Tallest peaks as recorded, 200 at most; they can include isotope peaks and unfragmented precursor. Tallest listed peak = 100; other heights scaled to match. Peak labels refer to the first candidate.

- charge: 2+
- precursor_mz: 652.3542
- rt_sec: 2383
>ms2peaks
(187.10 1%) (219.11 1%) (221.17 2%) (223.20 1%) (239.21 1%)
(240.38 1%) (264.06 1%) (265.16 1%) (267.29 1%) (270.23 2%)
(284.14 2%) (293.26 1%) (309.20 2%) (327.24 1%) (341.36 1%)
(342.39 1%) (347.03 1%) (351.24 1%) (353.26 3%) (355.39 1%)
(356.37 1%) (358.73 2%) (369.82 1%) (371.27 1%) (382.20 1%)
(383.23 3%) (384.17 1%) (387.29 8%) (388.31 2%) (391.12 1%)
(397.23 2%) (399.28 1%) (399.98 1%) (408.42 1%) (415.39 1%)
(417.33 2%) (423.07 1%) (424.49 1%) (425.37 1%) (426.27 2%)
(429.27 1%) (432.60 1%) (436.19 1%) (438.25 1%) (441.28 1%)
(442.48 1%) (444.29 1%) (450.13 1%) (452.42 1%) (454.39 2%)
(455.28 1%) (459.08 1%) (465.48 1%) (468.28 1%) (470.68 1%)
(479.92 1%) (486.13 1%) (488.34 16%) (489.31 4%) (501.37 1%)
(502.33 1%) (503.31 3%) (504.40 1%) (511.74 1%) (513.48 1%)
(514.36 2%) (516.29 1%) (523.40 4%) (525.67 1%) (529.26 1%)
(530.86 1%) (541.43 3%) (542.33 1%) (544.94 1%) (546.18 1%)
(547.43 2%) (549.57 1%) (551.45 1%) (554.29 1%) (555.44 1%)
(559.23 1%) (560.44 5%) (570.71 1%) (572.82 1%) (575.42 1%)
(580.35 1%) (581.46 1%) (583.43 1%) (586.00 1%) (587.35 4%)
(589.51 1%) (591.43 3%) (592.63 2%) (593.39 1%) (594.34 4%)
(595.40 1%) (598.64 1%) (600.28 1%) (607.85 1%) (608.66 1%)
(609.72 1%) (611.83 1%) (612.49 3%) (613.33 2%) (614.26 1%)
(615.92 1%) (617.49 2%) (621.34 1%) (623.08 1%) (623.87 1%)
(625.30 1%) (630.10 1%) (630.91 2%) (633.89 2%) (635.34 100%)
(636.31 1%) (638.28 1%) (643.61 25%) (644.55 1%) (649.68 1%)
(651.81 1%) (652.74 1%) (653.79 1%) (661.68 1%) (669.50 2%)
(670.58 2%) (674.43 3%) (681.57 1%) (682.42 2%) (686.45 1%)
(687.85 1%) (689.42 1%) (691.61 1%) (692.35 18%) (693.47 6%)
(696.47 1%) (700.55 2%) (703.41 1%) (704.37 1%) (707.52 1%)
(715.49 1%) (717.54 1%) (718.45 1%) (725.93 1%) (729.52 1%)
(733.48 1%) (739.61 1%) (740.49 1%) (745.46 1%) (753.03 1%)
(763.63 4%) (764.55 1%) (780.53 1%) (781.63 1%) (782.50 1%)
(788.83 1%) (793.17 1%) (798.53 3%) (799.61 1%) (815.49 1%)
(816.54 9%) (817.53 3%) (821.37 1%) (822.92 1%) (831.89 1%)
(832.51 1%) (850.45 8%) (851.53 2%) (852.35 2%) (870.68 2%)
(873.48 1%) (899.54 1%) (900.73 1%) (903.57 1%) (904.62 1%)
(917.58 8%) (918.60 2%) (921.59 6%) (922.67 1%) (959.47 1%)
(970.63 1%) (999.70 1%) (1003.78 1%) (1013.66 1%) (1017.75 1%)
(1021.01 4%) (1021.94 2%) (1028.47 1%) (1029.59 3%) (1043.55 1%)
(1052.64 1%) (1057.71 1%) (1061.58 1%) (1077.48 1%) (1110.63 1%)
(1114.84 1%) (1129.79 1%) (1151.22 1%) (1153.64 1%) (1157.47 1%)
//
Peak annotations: 387.29 [y(3) +PDR] | 488.34 [y(4) +T] | 635.34 [y(5) +F] | 692.35 [y(6) +G] | 850.45 [y(8) +SA] | 921.59 [y(9) +A] | 560.44 [y(11)^2 +VV] | 383.23 [b(4)] | 454.39 [b(5) +A] | 541.43 [b(6) +S] | 612.49 [b(7) +A] | 669.50 [b(8) +G] | 816.54 [b(9) +F] | 917.58 [b(10) +T] | 674.43 [y(6)-H2O] | 523.40 [b(6)-H2O] | 798.53 [b(9)-H2O] | 643.61 [prec-H2O^2] | 388.31 [y(3) isotope] | 455.28 [b(5) isotope] | 489.31 [y(4) isotope] | 542.33 [b(6) isotope] | 636.31 [y(5) isotope] | 693.47 [y(6) isotope] | 799.61 [b(9)-H2O isotope] | 817.53 [b(9) isotope] | 851.53 [y(8) isotope] | 918.60 [b(10) isotope] | 922.67 [y(9) isotope]
Call: ALVVASAGFTPDR (0.99)
Mods: none
Monoisotopic mass: 1302.6932 Da
Share of listed intensity explained: 62%
Cleavages seen: 8 of 12
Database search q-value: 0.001
Source protein: Leucine-binding protein domain-containing protein (ACA1_279470, L8H749)
Protein positions: 443-455
Species: Acanthamoeba castellanii
Neutral mass: 1302.694 Da
Specificity: one end was not made by the enzyme
Order taken from the database: A1-L2, P11-R13

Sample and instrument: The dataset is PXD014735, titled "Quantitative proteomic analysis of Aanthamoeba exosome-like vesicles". organism=Acanthamoeba castellanii. The study characterises extracellular vesicles released by the free-living amoeba Acanthamoeba castellanii and tests their effects on host cells. Vesicles purified from culture supernatant were profiled by label-free LC-MS/MS proteomics in a single run. Sample conditions: strain: ATCC 30010; material: extracellular vesicles from culture supernatant; medium: PYG medium (proteose peptone yeast extract glucose); extract: exosome-like vesicle protein, trypsin digest, desalted. Digested with trypsin. Fragmentation was carried out by CID, with LTQ Orbitrap as the instrument. Fragment m/z values are accurate only to about 0.5.